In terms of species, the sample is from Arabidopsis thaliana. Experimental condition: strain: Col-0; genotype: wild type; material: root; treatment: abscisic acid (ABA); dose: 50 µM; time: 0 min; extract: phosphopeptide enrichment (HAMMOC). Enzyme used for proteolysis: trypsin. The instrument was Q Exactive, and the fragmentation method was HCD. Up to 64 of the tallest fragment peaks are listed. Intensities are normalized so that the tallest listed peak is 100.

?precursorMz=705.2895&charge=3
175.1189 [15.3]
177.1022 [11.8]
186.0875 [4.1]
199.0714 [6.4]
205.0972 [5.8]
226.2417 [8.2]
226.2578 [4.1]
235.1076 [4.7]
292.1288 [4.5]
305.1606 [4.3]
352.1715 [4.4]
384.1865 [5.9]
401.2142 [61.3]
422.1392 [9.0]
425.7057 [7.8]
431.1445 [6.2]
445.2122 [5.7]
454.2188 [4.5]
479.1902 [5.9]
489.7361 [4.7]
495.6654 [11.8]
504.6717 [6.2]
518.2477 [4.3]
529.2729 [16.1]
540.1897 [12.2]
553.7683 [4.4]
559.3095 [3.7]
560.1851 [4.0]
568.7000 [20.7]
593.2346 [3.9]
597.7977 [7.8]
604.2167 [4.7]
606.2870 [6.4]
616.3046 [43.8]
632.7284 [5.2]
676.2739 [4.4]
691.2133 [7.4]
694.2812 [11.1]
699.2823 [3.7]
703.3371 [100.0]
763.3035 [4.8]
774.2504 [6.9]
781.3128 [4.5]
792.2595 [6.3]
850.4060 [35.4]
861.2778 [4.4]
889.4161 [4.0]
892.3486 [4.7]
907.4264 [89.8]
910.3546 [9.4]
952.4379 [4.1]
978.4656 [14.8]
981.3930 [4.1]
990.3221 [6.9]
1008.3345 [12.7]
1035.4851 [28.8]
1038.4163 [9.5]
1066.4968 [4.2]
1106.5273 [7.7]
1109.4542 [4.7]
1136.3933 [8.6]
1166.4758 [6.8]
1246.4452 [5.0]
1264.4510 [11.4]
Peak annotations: 175.1189 = y1+; 177.1022 = internal-GF-CO; 186.0875 = internal-GAG; 205.0972 = internal-GF; 235.1076 = a2+; 292.1288 = internal-GFS; 352.1715 = y6++; 384.1865 = y3-NH3+; 401.2142 = y3+; 425.7057 = y7++; 445.2122 = y8-H2O++; 454.2188 = y8++; 479.1902 = b4-H3PO4+; 489.7361 = y9++; 518.2477 = y10++; 529.2729 = y4+; 553.7683 = y11++; 593.2346 = b5-H3PO4+; 616.3046 = y5+; 691.2133 = b5+; 694.2812 = b6-H3PO4+; 699.2823 = precursor-H2O+++; 703.3371 = y6+; 774.2504 = b6-H2O+; 781.3128 = b7-H3PO4+; 792.2595 = b6+; 850.4060 = y7+; 861.2778 = b7-H2O+; 889.4161 = y8-H2O+; 907.4264 = y8+; 910.3546 = b8-H3PO4+; 978.4656 = y9+; 981.3930 = b9-H3PO4+; 990.3221 = b8-H2O+; 1008.3345 = b8+; 1035.4851 = y10+; 1038.4163 = b10-H3PO4+; 1106.5273 = y11+; 1109.4542 = b11-H3PO4+; 1136.3933 = b10+; 1166.4758 = b12-H3PO4+; 1246.4452 = b12-H2O+; 1264.4510 = b12+
ID: FDS(ph)FNTSEAGAGFSSQPER - 0.98
Modifications: phosphorylation on S3
Molecular formula: C87H125N24O36P
Calculated mass: 2112.8426 Da
Precursor error: +1.9 ppm
Explained intensity: 81%
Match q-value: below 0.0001
Precursor neutral mass: 2112.847 Da
Residues the ladder does not order: F1-N5, S7-E8, P17-E18